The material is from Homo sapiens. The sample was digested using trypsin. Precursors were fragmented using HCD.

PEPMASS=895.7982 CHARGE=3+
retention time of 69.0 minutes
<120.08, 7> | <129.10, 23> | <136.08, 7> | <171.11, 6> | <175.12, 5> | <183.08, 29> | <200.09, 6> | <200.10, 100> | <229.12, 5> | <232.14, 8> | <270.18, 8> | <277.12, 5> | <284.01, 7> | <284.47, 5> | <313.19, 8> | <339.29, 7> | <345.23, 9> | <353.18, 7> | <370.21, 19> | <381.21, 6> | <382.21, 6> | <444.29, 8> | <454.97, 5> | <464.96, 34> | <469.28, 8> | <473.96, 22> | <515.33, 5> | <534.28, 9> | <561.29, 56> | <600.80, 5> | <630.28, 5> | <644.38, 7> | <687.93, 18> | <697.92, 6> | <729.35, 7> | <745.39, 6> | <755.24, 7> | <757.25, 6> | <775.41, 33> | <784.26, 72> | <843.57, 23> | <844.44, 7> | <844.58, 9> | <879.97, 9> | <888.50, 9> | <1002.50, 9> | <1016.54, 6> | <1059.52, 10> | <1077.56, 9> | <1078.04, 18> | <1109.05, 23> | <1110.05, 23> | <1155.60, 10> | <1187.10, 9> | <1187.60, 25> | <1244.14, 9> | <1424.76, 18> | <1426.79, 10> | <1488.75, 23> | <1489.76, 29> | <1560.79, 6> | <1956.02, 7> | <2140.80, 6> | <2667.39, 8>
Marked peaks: y1 = 175.12, y2 = 232.14, y3 = 345.23, y5 = 515.33, y6 = 644.38, y7 = 775.41, y8 = 888.50, y13 = 1488.75, y15++ = 844.44, y16++ = 879.97, y19++ = 1059.52, y20++ = 1109.05, y22++ = 1187.10, b2 = 200.10, b3 = 313.19, b4 = 370.21, b5 = 469.28, y13-CH4SO = 1424.76, b2-NH3 = 183.08, b4-NH3 = 353.18, int(IGV) = 270.18, y13 isotope = 1489.76
Peptide call: AQIGVVDDEAKAPDLM(+15.99)QIMEAVLGR (0.99)
Modified residues: oxidation on M16
Precursor error: +8.0 ppm
Backbone bonds with an ion: 15 of 24
Protein: Villin-like protein (VILL, O15195)
Organism: Homo sapiens
Neutral mass: 2684.373 Da